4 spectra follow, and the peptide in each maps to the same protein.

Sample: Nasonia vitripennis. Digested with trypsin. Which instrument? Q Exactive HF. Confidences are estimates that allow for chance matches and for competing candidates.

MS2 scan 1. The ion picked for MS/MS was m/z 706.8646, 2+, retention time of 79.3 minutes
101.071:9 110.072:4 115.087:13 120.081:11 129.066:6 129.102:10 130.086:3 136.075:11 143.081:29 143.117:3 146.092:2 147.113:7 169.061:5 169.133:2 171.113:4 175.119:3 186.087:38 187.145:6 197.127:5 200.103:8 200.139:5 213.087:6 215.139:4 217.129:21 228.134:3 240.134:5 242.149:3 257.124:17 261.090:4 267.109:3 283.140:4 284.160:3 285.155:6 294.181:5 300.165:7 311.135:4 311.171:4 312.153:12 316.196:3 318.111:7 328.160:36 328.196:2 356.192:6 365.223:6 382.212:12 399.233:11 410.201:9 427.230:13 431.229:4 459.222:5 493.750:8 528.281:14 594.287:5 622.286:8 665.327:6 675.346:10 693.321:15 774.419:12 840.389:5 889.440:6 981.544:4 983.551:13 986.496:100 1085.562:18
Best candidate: AAGQVPDVFYAFK
Assignment confidence: high
Fragment assignments:
101.071 9 imm(Q)
110.072 4 unassigned
115.087 13 a2
120.081 11 imm(F)
129.066 6 internal-AG
129.102 10 y1-H2O
130.086 3 y1-NH3
136.075 11 imm(Y)
143.081 29 b2
143.117 3 unassigned
146.092 2 unassigned
147.113 7 y1
169.061 5 unassigned
169.133 2 internal-VP-CO
171.113 4 unassigned
175.119 3 unassigned
186.087 38 internal-GQ
187.145 6 unassigned
197.127 5 internal-VP
200.103 8 b3
200.139 5 internal-QV-CO
213.087 6 internal-PD
215.139 4 unassigned
217.129 21 unassigned
228.134 3 internal-QV
240.134 5 unassigned
242.149 3 unassigned
257.124 17 internal-AGQ
261.090 4 unassigned
267.109 3 unassigned
283.140 4 unassigned
284.160 3 unassigned
285.155 6 internal-GQV
294.181 5 y2
300.165 7 a4
311.135 4 b4-NH3
311.171 4 unassigned
312.153 12 internal-VPD
316.196 3 unassigned
318.111 7 unassigned
328.160 36 b4
328.196 2 unassigned
356.192 6 internal-AGQV
365.223 6 y3
382.212 12 unassigned
399.233 11 a5
410.201 9 b5-NH3
427.230 13 b5
431.229 4 unassigned
459.222 5 internal-PDVF
493.750 8 y8^2+
528.281 14 y4
594.287 5 unassigned
622.286 8 b7-NH3
665.327 6 unassigned
675.346 10 y5
693.321 15 internal-PDVFYA
774.419 12 y6
840.389 5 unassigned
889.440 6 y7
981.544 4 unassigned
983.551 13 unassigned
986.496 100 y8
1085.562 18 y9

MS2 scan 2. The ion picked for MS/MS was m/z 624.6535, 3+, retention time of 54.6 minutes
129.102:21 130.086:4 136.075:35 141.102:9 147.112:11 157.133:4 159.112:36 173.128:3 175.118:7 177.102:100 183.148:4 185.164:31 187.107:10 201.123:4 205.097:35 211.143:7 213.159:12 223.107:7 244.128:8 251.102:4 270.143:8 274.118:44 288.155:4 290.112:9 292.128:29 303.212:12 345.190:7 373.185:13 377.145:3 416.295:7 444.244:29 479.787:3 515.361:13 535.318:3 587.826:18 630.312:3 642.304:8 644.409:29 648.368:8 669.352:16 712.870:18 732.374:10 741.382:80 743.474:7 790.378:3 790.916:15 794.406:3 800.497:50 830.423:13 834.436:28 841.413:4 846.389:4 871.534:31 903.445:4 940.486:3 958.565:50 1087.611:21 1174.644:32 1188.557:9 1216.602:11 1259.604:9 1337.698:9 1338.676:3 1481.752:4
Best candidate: GFSVGSYSESAGVEVIRK
Assignment confidence: high
Fragment assignments:
129.102 21 y1-H2O
130.086 4 y1-NH3
136.075 35 imm(Y)
141.102 9 unassigned
147.112 11 y1
157.133 4 unassigned
159.112 36 internal-SV-CO
173.128 3 unassigned
175.118 7 unassigned
177.102 100 a2
183.148 4 unassigned
185.164 31 internal-VI-CO
187.107 10 internal-SV
201.123 4 unassigned
205.097 35 b2
211.143 7 unassigned
213.159 12 internal-VI
223.107 7 internal-SY-CO
244.128 8 internal-SVG
251.102 4 internal-SY
270.143 8 unassigned
274.118 44 b3-H2O
288.155 4 unassigned
290.112 9 unassigned
292.128 29 b3
303.212 12 y2
345.190 7 unassigned
373.185 13 b4-H2O
377.145 3 unassigned
416.295 7 y3
444.244 29 unassigned
479.787 3 y9^2+
515.361 13 y4
535.318 3 unassigned
587.826 18 y11^2+
630.312 3 unassigned
642.304 8 unassigned
644.409 29 y5
648.368 8 unassigned
669.352 16 y12^2+
712.870 18 y13^2+
732.374 10 y14-H2O^2+
741.382 80 y14^2+
743.474 7 y6
790.378 3 unassigned
790.916 15 y15^2+
794.406 3 unassigned
800.497 50 y7
830.423 13 unassigned
834.436 28 y16^2+
841.413 4 unassigned
846.389 4 unassigned
871.534 31 y8
903.445 4 unassigned
940.486 3 unassigned
958.565 50 y9
1087.611 21 y10
1174.644 32 y11
1188.557 9 unassigned
1216.602 11 unassigned
1259.604 9 unassigned
1337.698 9 y12
1338.676 3 unassigned
1481.752 4 y14

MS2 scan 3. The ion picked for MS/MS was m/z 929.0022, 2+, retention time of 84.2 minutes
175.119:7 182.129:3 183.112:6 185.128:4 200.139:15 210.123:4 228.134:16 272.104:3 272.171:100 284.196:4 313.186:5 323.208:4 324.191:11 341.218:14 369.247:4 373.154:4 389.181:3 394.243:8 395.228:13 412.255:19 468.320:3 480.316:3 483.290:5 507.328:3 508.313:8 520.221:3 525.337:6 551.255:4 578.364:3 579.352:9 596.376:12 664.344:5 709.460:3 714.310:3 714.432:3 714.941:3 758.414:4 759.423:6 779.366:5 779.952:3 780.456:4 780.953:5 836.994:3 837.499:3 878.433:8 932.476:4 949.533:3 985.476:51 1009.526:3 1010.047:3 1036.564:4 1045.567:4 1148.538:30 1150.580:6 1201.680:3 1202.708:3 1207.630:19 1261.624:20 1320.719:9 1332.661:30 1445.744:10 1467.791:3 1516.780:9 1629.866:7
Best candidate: QVLAIALYPELMQDPR
Assignment confidence: high
Fragment assignments:
175.119 7 y1
182.129 3 unassigned
183.112 6 unassigned
185.128 4 internal-LA
200.139 15 a2
210.123 4 b2-H2O
228.134 16 b2
272.104 3 unassigned
272.171 100 y2
284.196 4 internal-VLA
313.186 5 unassigned
323.208 4 b3-H2O
324.191 11 b3-NH3
341.218 14 b3
369.247 4 internal-LAIA
373.154 4 unassigned
389.181 3 unassigned
394.243 8 b4-H2O
395.228 13 b4-NH3
412.255 19 b4
468.320 3 unassigned
480.316 3 unassigned
483.290 5 unassigned
507.328 3 b5-H2O
508.313 8 b5-NH3
520.221 3 unassigned
525.337 6 b5
551.255 4 unassigned
578.364 3 b6-H2O
579.352 9 b6-NH3
596.376 12 b6
664.344 5 unassigned
709.460 3 b7
714.310 3 internal-PELMQD
714.432 3 unassigned
714.941 3 unassigned
758.414 4 unassigned
759.423 6 unassigned
779.366 5 unassigned
779.952 3 unassigned
780.456 4 unassigned
780.953 5 unassigned
836.994 3 unassigned
837.499 3 unassigned
878.433 8 unassigned
932.476 4 unassigned
949.533 3 unassigned
985.476 51 y8
1009.526 3 unassigned
1010.047 3 unassigned
1036.564 4 unassigned
1045.567 4 unassigned
1148.538 30 y9
1150.580 6 unassigned
1201.680 3 unassigned
1202.708 3 unassigned
1207.630 19 unassigned
1261.624 20 y10
1320.719 9 unassigned
1332.661 30 y11
1445.744 10 y12
1467.791 3 unassigned
1516.780 9 y13
1629.866 7 y14
Further peaks fit a co-eluting peptide: MSATFIGNSTAIQELFK (2+, m/z 929.47): y8 949.533, y9 1036.564, y11 1207.630, y12 1320.719, y13 1467.791

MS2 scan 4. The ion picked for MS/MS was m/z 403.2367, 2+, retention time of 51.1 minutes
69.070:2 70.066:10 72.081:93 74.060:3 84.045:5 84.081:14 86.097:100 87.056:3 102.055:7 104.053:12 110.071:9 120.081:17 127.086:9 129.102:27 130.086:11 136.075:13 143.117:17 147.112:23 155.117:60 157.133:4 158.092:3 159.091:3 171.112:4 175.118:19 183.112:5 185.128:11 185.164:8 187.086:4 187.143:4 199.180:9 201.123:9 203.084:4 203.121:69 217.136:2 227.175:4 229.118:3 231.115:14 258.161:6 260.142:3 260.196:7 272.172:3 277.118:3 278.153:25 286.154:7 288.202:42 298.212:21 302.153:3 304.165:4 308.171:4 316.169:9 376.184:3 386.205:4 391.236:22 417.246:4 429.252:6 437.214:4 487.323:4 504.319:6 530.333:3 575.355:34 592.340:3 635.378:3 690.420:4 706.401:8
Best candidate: VMAILMK
Assignment confidence: high
Fragment assignments:
69.070 2 unassigned
70.066 10 unassigned
72.081 93 imm(V)
74.060 3 unassigned
84.045 5 unassigned
84.081 14 imm(K-NH3)
86.097 100 imm(L/I)
87.056 3 unassigned
102.055 7 unassigned
104.053 12 imm(M)
110.071 9 unassigned
120.081 17 unassigned
127.086 9 unassigned
129.102 27 y1-H2O
130.086 11 y1-NH3
136.075 13 unassigned
143.117 17 unassigned
147.112 23 y1
155.117 60 unassigned
157.133 4 internal-AI-CO
158.092 3 unassigned
159.091 3 unassigned
171.112 4 unassigned
175.118 19 unassigned
183.112 5 unassigned
185.128 11 internal-AI
185.164 8 unassigned
187.086 4 unassigned
187.143 4 unassigned
199.180 9 internal-IL-CO
201.123 9 unassigned
203.084 4 internal-MA
203.121 69 a2
217.136 2 unassigned
227.175 4 internal-IL
229.118 3 unassigned
231.115 14 b2
258.161 6 unassigned
260.142 3 y2-H2O
260.196 7 unassigned
272.172 3 unassigned
277.118 3 unassigned
278.153 25 y2
286.154 7 unassigned
288.202 42 unassigned
298.212 21 internal-AIL
302.153 3 b3
304.165 4 unassigned
308.171 4 unassigned
316.169 9 internal-MAI
376.184 3 unassigned
386.205 4 unassigned
391.236 22 y3
417.246 4 unassigned
429.252 6 internal-MAIL
437.214 4 unassigned
487.323 4 unassigned
504.319 6 y4
530.333 3 unassigned
575.355 34 y5
592.340 3 unassigned
635.378 3 unassigned
690.420 4 unassigned
706.401 8 y6

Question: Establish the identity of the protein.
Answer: alanine transaminase (A0A7M7GC84).

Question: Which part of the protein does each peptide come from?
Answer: QVLAIALYPELMQDPR (144-159), GFSVGSYSESAGVEVIRK (177-194), VMAILMK (395-401), AAGQVPDVFYAFK (489-501).

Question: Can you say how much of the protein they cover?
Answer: 54 of the 555 residues, or 10%.